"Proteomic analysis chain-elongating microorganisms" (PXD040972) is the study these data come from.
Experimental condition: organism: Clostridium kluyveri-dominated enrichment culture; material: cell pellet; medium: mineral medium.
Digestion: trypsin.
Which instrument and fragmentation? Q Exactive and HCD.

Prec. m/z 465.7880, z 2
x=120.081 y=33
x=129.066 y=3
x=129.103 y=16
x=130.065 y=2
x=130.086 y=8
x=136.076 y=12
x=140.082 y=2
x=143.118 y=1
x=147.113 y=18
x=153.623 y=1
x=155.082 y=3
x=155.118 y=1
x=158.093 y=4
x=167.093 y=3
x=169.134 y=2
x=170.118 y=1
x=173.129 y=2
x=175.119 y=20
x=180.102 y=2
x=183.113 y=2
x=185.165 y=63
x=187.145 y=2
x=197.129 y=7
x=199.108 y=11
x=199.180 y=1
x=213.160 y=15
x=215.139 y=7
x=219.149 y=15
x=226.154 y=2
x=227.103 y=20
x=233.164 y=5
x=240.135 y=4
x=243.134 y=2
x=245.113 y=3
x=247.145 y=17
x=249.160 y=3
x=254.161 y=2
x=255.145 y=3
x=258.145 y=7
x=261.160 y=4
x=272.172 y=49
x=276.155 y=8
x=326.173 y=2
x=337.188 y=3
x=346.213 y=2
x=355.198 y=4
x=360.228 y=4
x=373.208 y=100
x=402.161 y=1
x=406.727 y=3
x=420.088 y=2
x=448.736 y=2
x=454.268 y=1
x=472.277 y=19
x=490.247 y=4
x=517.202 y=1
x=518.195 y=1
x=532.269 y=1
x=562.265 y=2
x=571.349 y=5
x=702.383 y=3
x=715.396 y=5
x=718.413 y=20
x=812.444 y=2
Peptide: VIFVVPEK
How sure: 0.99
Modifications: none
Monoisotopic mass: 929.5586 Da
Bond coverage: 6 of 7
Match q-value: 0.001
Ion assignments: 373.208 -> y3 | 185.165 -> a2 | 120.081 -> Imm-F | 227.103 -> int(PE) | 718.413 -> y6 | 472.277 -> y4 | 147.113 -> y1 | 247.145 -> int(FV) | 129.103 -> y1-H2O | 213.160 -> b2 | 219.149 -> int(FV-CO) | 199.108 -> int(PE-CO) | 130.086 -> y1-NH3 | 276.155 -> y2 | 197.129 -> int(VP) | 258.145 -> y2-H2O | 233.164 -> int(IF-CO) | 571.349 -> y5 | 355.198 -> y3-H2O | 261.160 -> int(IF) | 360.228 -> b3 | 169.134 -> int(VP-CO) | 346.213 -> int(FVV) | 326.173 -> int(VPE) | 454.268 -> y4-H2O